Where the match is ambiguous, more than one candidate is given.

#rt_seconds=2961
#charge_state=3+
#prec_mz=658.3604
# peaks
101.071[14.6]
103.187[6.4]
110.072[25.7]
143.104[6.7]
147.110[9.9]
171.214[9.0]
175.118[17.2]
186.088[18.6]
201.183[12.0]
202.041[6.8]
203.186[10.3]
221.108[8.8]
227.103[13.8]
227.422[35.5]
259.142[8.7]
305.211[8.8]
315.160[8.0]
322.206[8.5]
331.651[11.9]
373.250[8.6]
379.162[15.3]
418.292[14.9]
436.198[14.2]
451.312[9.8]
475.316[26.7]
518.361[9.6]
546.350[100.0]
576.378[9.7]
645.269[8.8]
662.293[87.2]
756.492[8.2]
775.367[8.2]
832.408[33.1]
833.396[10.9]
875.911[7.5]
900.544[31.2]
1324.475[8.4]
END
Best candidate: [+304.2054]-LGAPLSGLQGLPEC[+57.0215]TR
Reliability: 0.99
Alternatives: none
Chemical formula: C78[13C]7H145N24[15N]O26S
Monoisotopic mass: 1972.0719 Da
Precursor error: -6.3 ppm
Explained intensity: 67%
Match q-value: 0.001
Taxon: Capra hircus
Measured neutral mass: 1972.059 Da
Fragment matches: 101.071: Q immonium, 175.118: y1, 186.088: int(QG), 227.103: int(PE), 259.142: y2-17, 305.211: intact tag, 331.651: y5^2, 418.292: b1, 436.198: y3, 475.316: b2, 518.361: a3, 546.350: b3, 645.269: y5-17, 662.293: y5, 756.492: b5, 775.367: y6, 832.408: y7, 900.544: b7

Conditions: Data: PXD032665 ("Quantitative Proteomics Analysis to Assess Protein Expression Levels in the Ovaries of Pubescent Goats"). The origin of the sample is Capra hircus. Recorded for this sample: strain: Anhui white goat; material: ovary; itraq mix: prepubertal and pubertal ovaries. Proteins were digested with trypsin. Measured on Q Exactive HF.